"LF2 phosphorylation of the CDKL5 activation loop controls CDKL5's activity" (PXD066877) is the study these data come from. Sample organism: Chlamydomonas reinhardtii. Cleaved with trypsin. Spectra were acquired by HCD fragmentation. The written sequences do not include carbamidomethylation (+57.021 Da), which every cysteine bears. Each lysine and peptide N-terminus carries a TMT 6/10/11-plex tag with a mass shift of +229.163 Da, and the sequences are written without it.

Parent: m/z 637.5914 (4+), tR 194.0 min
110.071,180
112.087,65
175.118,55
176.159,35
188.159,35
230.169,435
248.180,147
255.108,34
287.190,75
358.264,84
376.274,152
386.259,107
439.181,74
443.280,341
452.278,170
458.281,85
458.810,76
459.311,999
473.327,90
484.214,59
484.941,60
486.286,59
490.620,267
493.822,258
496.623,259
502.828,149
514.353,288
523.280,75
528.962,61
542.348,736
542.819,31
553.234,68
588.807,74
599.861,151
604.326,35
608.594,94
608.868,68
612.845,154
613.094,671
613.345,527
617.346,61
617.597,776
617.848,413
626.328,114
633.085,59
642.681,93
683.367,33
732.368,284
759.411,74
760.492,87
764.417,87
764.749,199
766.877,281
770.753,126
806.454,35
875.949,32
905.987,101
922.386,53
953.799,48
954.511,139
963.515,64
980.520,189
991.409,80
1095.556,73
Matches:
#1 GVGVPPEDDRPDS(ph)PSKK (very strong)
Mods: phosphorylation on S13
Precursor mass error: +0.6 ppm
Share of listed intensity explained: 59%
Bonds covered: 10 of 16
Taxon: Chlamydomonas reinhardtii
Observed mass: 2546.336 Da
Residues whose order the peaks leave open: P5-D8, P11-D12, P14-K16
Interpreted peaks: imm(R-NH3) (112.087), tag ion (230.169), b1 (287.190), a2 (358.264), y1 (376.274), b2 (386.259), int PPED (439.181), b3 (443.280), y4^2+ (459.311), int DDRP (484.214), y8^3+ (484.941), y5-H3PO4^2+ (493.822), a4 (514.353), y9^3+ (523.280), b4 (542.348), y7-H3PO4^2+ (599.861), parent-H3PO4^4+ (613.094), parent-H3PO4^4+ isotope (613.345), b10^2+ (626.328), parent-H2O^4+ (633.085), b12^2+ (732.368), b13-H3PO4^2+ (766.877), y12-H3PO4^2+ (905.987), y13-H3PO4^2+ (954.511), b8 (980.520), b9 (1095.556)